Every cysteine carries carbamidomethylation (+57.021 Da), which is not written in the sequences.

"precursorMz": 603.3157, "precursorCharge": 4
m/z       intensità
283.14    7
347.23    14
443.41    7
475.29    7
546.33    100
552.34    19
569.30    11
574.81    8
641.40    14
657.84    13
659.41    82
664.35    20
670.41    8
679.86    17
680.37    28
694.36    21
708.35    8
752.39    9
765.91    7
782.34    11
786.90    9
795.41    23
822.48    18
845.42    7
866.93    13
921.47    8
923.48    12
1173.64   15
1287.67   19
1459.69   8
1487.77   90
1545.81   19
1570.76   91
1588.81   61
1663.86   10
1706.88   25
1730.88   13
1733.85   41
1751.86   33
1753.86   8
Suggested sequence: KPLNVQEVQHNAETYIAQLSK
Conf.: 90%
Modified residues: none | Elemental formula: C106H172N30O34 | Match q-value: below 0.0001 | Neutral mass: 2409.234 Da | Order not fixed by the main ion series: K1-Q6, E7-H10, L19-K21
Peak assignments:
y3 347.23
y4 475.29
y5 546.33
y6 659.41
y7 822.48
y15 1730.88
b10 1173.64
b11 1287.67
b12 2+ 679.86
b13 1487.77
b14 1588.81
b15 1751.86
y6-H2O 641.40
y16-NH3 2+ 921.47
b15-H2O 1733.85
b12 2+ isotope 680.37

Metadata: Sample organism: Flavobacterium johnsoniae. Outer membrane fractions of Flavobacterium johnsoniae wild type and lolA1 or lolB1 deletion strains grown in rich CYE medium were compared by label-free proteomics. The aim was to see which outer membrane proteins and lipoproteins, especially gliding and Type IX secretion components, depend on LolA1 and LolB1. The proteins had been digested by trypsin. For these measurements the instrument was timsTOF Pro.